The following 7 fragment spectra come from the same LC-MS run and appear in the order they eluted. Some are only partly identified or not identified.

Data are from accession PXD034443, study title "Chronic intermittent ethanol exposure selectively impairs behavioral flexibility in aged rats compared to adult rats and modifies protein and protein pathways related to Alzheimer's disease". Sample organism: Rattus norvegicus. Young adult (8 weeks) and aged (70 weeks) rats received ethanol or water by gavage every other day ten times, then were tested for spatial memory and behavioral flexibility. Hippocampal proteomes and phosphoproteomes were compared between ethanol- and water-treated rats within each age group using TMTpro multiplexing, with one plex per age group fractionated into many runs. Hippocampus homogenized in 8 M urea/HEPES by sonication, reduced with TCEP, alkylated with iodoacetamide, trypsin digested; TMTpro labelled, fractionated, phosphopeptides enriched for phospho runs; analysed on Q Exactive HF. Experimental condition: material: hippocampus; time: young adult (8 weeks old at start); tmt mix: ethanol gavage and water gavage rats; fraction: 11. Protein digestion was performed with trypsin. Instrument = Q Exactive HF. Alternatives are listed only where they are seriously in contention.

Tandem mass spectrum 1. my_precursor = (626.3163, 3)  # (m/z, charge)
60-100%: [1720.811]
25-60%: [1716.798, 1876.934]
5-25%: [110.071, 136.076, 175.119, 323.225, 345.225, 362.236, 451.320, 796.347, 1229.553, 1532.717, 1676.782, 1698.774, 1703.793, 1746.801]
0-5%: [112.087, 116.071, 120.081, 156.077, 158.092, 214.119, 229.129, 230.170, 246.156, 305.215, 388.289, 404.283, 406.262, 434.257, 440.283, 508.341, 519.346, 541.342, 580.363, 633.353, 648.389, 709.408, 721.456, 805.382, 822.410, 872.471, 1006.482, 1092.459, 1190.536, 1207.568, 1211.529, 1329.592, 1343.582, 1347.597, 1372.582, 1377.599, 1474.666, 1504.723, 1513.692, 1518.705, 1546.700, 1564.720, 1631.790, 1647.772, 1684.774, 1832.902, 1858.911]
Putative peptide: [TMTpro]-TLEQQENFSEVAR with a sodium ion in place of a proton (+21.982 Da) (unlocalised)
Assignment confidence: 0.40
Alternative assignments: -
Peaks accounted for: 112.09 = imm R-NH3, 120.08 = imm F, 158.09 = y_1-NH3, 175.12 = y_1, 229.13 = y_2-NH3, 246.16 = y_2, 305.22 = whole tag, 345.23 = y_3, 406.26 = b_1, 519.35 = b_2, 805.38 = y_7-NH3, 822.41 = y_7, 1190.54 = y_10-NH3, 1207.57 = y_10, 1504.72 = a_10, 1532.72 = b_10, 1631.79 = b_11, 1876.93 = precursor

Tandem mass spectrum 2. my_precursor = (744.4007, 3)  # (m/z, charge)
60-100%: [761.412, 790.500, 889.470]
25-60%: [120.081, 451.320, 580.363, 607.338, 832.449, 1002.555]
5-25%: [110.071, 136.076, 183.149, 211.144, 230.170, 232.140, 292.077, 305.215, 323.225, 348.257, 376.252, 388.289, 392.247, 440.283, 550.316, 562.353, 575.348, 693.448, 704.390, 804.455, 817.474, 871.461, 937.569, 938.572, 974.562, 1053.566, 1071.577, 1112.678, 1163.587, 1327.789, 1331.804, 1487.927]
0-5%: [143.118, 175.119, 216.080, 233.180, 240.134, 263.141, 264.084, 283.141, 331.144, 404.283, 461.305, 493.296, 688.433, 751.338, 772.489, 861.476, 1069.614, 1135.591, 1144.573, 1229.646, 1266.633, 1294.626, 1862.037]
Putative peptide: [TMTpro]-STGGPGAGLC[Carbamidomethyl]MFPLEK[TMTpro] with an M+1 precursor
Assignment confidence: 0.99
Alternative assignments: -
Modified residues: a TMTpro tag on the N-terminus, carbamidomethylation on C10 and a TMTpro tag on K16
Share of listed intensity explained: 72%
Peaks accounted for: 120.08 = imm F, 183.15 = internal-PL-CO, 211.14 = internal-PL, 264.08 = internal-C[Carbamidomethyl]M-CO, 283.14 = internal-GPGA, 292.08 = internal-C[Carbamidomethyl]M, 305.22 = whole tag, 331.14 = internal-GLC[Carbamidomethyl], 392.25 = b_1, 451.32 = y_1, 493.30 = b_2, 550.32 = b_3, 562.35 = y_2-H2O, 580.36 = y_2, 607.34 = b_4, 693.45 = y_3, 704.39 = b_5, 761.41 = b_6, 772.49 = y_4-H2O, 790.50 = y_4, 804.46 = a_7, 832.45 = b_7, 861.48 = a_8, 871.46 = b_8-H2O, 889.47 = b_8, 937.57 = y_5, 938.57 = y_5 M+1, 974.56 = a_9, 1002.56 = b_9, 1144.57 = b_10-H2O

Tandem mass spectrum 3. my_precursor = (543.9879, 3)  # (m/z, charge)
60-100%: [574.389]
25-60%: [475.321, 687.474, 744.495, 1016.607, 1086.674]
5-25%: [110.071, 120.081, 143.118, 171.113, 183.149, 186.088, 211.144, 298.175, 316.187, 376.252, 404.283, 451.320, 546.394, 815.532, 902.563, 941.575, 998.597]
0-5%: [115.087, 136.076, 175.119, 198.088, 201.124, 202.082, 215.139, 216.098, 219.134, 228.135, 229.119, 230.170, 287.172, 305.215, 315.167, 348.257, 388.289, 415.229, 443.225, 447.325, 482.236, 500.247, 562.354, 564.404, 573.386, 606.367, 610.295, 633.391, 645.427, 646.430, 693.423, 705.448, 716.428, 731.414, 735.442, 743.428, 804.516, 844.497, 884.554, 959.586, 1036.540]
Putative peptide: [TMTpro]-VAVLGASGGIGQPLS
Assignment confidence: 0.99
Alternative assignments: -
Modified residues: a TMTpro tag on the N-terminus
Share of listed intensity explained: 76%
Peptide ends: one end was not made by the enzyme
Peaks accounted for: 143.12 = internal-AV-CO, 171.11 = internal-AV, 183.15 = internal-PL-CO, 186.09 = internal-GQ, 198.09 = internal-GAS-H2O, 201.12 = y_2-H2O, 202.08 = internal-SGG, 211.14 = internal-PL, 216.10 = internal-GAS, 219.13 = y_2, 228.14 = internal-GGI, 298.18 = y_3-H2O, 305.22 = whole tag, 315.17 = internal-SGGI, 316.19 = y_3, 404.28 = b_1, 447.33 = a_2, 475.32 = b_2, 546.39 = a_3, 574.39 = b_3, 687.47 = b_4, 744.50 = b_5, 815.53 = b_6, 884.55 = b_7-H2O, 902.56 = b_7, 941.58 = b_8-H2O, 959.59 = b_8, 998.60 = b_9-H2O, 1016.61 = b_9

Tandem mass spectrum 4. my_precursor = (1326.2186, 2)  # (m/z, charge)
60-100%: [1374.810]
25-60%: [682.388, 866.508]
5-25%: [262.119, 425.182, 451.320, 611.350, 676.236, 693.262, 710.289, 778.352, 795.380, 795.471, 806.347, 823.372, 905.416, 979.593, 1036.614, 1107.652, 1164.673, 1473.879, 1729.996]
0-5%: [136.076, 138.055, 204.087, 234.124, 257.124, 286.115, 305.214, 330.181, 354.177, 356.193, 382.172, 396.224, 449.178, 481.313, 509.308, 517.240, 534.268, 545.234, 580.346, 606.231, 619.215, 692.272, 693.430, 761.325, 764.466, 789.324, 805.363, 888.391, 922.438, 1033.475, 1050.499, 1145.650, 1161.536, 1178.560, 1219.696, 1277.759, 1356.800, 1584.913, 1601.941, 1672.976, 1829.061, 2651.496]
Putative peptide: NFYGGNGIVGAQVPLGAGIALAC[Carbamidomethyl]K[TMTpro]
Assignment confidence: 0.99
Alternative assignments: -
Modified residues: carbamidomethylation on C23 and a TMTpro tag on K24
Share of listed intensity explained: 83%
Peaks accounted for: 136.08 = imm Y, 234.12 = a_2, 257.12 = internal-GAQ, 262.12 = b_2, 286.12 = internal-GGNG, 305.21 = whole tag, 356.19 = internal-VGAQ, 396.22 = internal-AQVP, 425.18 = b_3, 451.32 = y_1, 509.31 = internal-PLGAGI, 611.35 = y_2, 682.39 = y_3, 692.27 = b_7-H2O, 693.26 = b_7-NH3, 710.29 = b_7, 795.38 = a_8, 795.47 = y_4, 805.36 = b_8-H2O, 806.35 = b_8-NH3, 823.37 = b_8, 866.51 = y_5, 905.42 = b_9-NH3, 922.44 = b_9, 979.59 = y_6, 1033.48 = b_11-NH3, 1036.61 = y_7, 1050.50 = b_11, 1107.65 = y_8, 1161.54 = b_12-NH3, 1164.67 = y_9, 1178.56 = b_12, 1277.76 = y_10, 1374.81 = y_11, 1473.88 = y_12, 1584.91 = y_13-NH3, 1601.94 = y_13, 1672.98 = y_14, 1730.00 = y_15, 1829.06 = y_16

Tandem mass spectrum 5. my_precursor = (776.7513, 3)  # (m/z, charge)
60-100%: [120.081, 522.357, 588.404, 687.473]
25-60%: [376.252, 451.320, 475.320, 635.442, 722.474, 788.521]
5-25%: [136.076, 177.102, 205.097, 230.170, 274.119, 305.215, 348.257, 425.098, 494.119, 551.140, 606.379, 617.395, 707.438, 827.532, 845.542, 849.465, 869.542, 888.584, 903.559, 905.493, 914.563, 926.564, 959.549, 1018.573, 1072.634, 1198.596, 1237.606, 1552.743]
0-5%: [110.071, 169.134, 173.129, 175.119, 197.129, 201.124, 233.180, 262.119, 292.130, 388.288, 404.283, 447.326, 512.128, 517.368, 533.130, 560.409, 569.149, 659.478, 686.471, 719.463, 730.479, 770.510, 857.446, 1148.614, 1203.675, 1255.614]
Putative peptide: [TMTpro]-AVLVTGC[Trioxidation]DSGFGFSLAK[TMTpro]
Assignment confidence: 0.85
Alternative assignments: -
Modified residues: a TMTpro tag on the N-terminus, trioxidation on C7 and a TMTpro tag on K17
Share of listed intensity explained: 80%
Peaks accounted for: 120.08 = imm F, 173.13 = internal-VT-CO, 177.10 = internal-GF-CO, 201.12 = internal-VT, 205.10 = internal-GF, 262.12 = internal-GFG, 274.12 = internal-SGF-H2O, 292.13 = internal-SGF, 305.22 = whole tag, 348.26 = a_1, 376.25 = b_1, 425.10 = internal-TGC[Trioxidation]D, 447.33 = a_2, 451.32 = y_1, 475.32 = b_2, 522.36 = y_2, 560.41 = a_3, 588.40 = b_3, 635.44 = y_3, 659.48 = a_4, 687.47 = b_4, 722.47 = y_4, 770.51 = b_5-H2O, 788.52 = b_5, 827.53 = b_6-H2O, 845.54 = b_6, 869.54 = y_5, 926.56 = y_6, 1198.60 = b_9, 1237.61 = b_10-H2O, 1255.61 = b_10

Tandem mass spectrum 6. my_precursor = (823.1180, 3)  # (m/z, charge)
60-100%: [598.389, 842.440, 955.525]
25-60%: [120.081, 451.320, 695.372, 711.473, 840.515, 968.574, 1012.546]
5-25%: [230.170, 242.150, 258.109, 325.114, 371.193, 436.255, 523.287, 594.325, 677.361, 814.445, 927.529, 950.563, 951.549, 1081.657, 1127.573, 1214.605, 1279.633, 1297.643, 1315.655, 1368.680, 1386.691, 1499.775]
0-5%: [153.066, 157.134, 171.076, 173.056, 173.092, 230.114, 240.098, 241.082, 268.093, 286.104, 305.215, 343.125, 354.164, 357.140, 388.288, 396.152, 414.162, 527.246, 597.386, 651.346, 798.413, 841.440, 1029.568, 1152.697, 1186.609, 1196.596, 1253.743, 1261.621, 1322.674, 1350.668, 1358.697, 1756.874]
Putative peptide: [TMTpro]-MSATFIGN[Deamidated]STAIQELFK[TMTpro]
Assignment confidence: 0.99
Alternative assignments: -
Modified residues: a TMTpro tag on the N-terminus, deamidation on N8 and a TMTpro tag on K17
Share of listed intensity explained: 91%
Peaks accounted for: 120.08 = imm F, 173.06 = internal-GN[Deamidated], 173.09 = internal-AT, 230.11 = internal-QE-CO, 240.10 = internal-QE-H2O, 242.15 = internal-IQ, 258.11 = internal-QE, 305.22 = whole tag, 371.19 = internal-IQE, 436.26 = b_1, 451.32 = y_1, 523.29 = b_2, 594.33 = b_3, 598.39 = y_2, 677.36 = b_4-H2O, 695.37 = b_4, 711.47 = y_3, 814.45 = a_5, 840.52 = y_4, 842.44 = b_5, 927.53 = a_6, 950.56 = y_5-H2O, 951.55 = y_5-NH3, 955.53 = b_6, 968.57 = y_5, 1012.55 = b_7, 1081.66 = y_6, 1127.57 = b_8, 1152.70 = y_7, 1186.61 = a_9, 1196.60 = b_9-H2O, 1214.61 = b_9, 1253.74 = y_8, 1297.64 = b_10-H2O, 1315.66 = b_10, 1358.70 = a_11, 1368.68 = b_11-H2O, 1386.69 = b_11, 1499.78 = b_12, 1756.87 = b_14

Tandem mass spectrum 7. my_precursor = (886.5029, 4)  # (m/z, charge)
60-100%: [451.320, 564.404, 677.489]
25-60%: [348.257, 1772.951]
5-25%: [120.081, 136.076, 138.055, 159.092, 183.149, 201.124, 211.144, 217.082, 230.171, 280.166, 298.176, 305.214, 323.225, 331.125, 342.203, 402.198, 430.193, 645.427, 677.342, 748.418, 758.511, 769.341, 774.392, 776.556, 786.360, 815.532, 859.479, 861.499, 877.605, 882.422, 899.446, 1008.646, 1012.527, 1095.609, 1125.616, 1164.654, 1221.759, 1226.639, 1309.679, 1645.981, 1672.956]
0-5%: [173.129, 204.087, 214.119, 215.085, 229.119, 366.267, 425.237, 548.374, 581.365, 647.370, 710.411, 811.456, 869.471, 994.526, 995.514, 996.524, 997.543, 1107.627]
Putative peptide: SENVQDLLLLDVTPLSLGIETAGGVMTVLIK[TMTpro]
Assignment confidence: 0.90
Alternative assignments: -
Modified residues: a TMTpro tag on K31
Share of listed intensity explained: 65%
Peaks accounted for: 173.13 = internal-VT-CO, 183.15 = internal-PL-CO, 201.12 = internal-VT, 211.14 = internal-PL, 214.12 = internal-NV, 217.08 = b_2, 229.12 = internal-DL, 280.17 = internal-VTP-H2O, 298.18 = internal-VTP, 305.21 = whole tag, 331.13 = b_3, 342.20 = internal-DLL, 402.20 = a_4, 430.19 = b_4, 451.32 = y_1, 564.40 = y_2, 581.37 = internal-PLSLGI, 677.49 = y_3, 769.34 = b_7-NH3, 776.56 = y_4, 786.36 = b_7, 877.61 = y_5, 882.42 = b_8-NH3, 899.45 = b_8, 994.53 = b_9-H2O, 995.51 = b_9-NH3, 996.52 = b_9-NH3 M+1, 1008.65 = y_6, 1012.53 = b_9, 1125.62 = b_10, 1221.76 = y_9